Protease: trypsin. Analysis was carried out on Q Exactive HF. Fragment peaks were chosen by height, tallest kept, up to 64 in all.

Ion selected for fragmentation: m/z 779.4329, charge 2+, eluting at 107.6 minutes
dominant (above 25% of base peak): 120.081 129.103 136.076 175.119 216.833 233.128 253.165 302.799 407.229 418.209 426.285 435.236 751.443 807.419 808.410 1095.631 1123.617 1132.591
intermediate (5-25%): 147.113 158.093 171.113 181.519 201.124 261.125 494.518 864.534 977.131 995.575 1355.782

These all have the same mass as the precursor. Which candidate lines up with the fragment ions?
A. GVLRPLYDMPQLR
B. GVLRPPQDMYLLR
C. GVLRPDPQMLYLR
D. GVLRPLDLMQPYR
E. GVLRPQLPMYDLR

Chosen: D (GVLRPLDLMQPYR). Series b and y, matched ions: 3 for A, 3 for B, 3 for C, 8 for D and 3 for E.

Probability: 99%
Peak labels: a2 = 129.103, imm(Y) = 136.076, y1-NH3 = 158.093, y1 = 175.119, int(PY-CO) = 233.128, int(PY) = 261.125, y3-NH3 = 418.209, b4 = 426.285, y3 = 435.236, b7 = 751.443, y6 = 807.419, b8 = 864.534, b9 = 995.575, y9 = 1132.591